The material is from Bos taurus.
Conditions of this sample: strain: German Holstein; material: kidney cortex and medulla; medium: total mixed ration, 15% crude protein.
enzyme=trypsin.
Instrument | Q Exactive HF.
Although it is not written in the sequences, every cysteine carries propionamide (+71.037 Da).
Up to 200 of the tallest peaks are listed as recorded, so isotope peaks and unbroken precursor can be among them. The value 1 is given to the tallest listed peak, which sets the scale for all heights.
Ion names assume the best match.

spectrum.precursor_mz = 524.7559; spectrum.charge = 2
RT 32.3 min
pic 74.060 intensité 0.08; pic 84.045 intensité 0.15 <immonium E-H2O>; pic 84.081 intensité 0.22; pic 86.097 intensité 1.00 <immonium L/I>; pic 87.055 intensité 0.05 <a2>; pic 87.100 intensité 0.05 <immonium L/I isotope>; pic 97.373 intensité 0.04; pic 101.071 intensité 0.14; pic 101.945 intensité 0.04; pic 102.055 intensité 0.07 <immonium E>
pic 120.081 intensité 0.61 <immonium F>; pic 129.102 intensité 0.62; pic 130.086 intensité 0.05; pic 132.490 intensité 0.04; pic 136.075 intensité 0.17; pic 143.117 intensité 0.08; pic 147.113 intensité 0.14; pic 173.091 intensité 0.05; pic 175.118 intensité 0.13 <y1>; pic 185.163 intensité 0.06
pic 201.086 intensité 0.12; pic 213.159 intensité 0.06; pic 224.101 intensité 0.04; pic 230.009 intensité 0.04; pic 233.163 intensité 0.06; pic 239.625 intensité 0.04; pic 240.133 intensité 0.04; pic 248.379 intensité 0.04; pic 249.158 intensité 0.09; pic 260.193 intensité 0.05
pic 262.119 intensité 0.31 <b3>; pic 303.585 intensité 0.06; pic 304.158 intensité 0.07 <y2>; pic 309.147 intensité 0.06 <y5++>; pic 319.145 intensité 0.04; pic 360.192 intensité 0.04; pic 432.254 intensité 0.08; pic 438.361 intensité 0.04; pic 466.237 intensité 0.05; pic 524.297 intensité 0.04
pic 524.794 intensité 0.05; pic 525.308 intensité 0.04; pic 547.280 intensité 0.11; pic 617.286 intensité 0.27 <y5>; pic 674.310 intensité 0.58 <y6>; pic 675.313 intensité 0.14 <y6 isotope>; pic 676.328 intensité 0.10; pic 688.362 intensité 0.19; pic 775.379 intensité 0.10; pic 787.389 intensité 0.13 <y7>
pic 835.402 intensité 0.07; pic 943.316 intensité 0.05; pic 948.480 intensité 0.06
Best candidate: GGFLGPSEER
How sure: confident
Modified residues: none; Monoisotopic mass: 1047.4985 Da; Precursor mass error: -1.2 ppm; Explained intensity: 51%; Cleavages seen: 5 of 9; Species: Bos taurus